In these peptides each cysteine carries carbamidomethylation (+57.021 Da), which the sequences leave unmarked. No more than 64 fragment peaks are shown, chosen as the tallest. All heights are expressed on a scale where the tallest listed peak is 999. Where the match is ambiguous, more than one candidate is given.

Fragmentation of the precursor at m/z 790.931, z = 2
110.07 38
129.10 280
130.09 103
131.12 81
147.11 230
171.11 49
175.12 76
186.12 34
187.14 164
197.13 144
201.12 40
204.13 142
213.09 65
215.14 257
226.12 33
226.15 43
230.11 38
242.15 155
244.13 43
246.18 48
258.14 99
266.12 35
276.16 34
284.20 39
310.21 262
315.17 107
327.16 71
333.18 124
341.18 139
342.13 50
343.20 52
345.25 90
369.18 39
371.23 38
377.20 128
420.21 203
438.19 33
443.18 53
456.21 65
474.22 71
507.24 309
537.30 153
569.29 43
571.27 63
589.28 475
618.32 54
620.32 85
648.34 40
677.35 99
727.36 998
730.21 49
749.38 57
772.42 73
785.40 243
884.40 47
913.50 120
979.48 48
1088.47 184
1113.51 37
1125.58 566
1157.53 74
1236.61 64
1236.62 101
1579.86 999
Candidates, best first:
  LTLQPDKPVPDTEK (confidence 99%)
Elemental formula: C70H117N17O24; Theoretical neutral mass: 1579.8457 Da; Share of listed intensity explained: 43%; Neutral mass: 1579.847 Da
What each peak is: 1125.58 y(10)+; 589.28 y(5)+; 129.10 y(1)-H2O+; 310.21 b(3)-H2O+; 215.14 b(2)+; 785.40 y(7)+; 147.11 y(1)+; 187.14 a(2)+; 537.30 PDKPV internal; 197.13 b(2)-H2O+; 341.18 PDK internal; 377.20 y(3)+; 913.50 y(8)+; 130.09 y(1)-NH3+; 258.14 y(2)-H2O+; 474.22 y(4)-H2O+; 1236.61 y(11)-NH3+; 571.27 y(5)-H2O+; 618.32 y(11)-H2O++; 443.18 PDTE internal; 343.20 TLQ internal; 276.16 y(2)+

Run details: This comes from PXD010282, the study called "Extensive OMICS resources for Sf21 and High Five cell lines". Organisms in this study: Spodoptera frugiperda and Trichoplusia ni. The protease here was trypsin. The software merged each recognised isotope cluster into one peak at charge 1.